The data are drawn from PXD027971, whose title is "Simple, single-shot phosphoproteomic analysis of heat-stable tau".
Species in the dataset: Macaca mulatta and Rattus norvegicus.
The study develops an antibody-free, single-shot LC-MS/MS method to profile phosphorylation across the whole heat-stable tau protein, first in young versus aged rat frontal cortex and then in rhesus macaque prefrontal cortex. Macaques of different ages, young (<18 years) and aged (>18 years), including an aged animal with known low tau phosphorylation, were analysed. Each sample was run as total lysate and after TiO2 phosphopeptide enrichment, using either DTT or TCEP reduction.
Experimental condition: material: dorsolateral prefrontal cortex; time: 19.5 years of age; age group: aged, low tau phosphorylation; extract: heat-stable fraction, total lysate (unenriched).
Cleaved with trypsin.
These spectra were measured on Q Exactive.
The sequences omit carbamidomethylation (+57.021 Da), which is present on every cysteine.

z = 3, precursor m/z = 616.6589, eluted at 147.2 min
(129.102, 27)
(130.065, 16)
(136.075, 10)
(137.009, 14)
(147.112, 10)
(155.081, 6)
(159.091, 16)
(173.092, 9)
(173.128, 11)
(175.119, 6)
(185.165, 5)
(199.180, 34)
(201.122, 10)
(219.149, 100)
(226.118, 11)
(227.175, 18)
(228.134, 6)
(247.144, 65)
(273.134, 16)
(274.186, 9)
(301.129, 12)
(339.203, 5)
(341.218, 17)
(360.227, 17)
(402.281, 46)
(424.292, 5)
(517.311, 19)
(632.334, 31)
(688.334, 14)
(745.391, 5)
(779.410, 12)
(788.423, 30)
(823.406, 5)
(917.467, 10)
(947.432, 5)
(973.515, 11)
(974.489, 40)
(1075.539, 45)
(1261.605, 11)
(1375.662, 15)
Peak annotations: [(147.112, "y1 +K"), (402.281, "y3 +VR"), (517.311, "y4 +D"), (632.334, "y5 +N(deam)"), (788.423, "y7 +GV"), (917.467, "y8 +E"), (974.489, "y9 +G"), (1075.539, "y10 +T"), (1261.605, "y11 +W"), (1375.662, "y12 +N"), (688.334, "y12++"), (247.144, "b2 +FV"), (360.227, "b3 +L"), (129.102, "y1-H2O"), (219.149, "a2"), (199.180, "int. LI-CO"), (227.175, "int. LI"), (228.134, "int. IN"), (273.134, "int. NW-CO"), (301.129, "int. NW"), (341.218, "int. LIN"), (159.091, "Imm-W")]
Candidate sequences:
1. FVLINWTGEGVN(deam)DVRK (prob. 99%)
Modifications: deamidation on N12 | Calculated monoisotopic mass: 1846.9577 Da | Bonds covered: 12 of 15 | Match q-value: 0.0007 | Measured neutral mass: 1846.955 Da | Order not fixed by the main ion series: F1-V2, G10-V11, V14-R15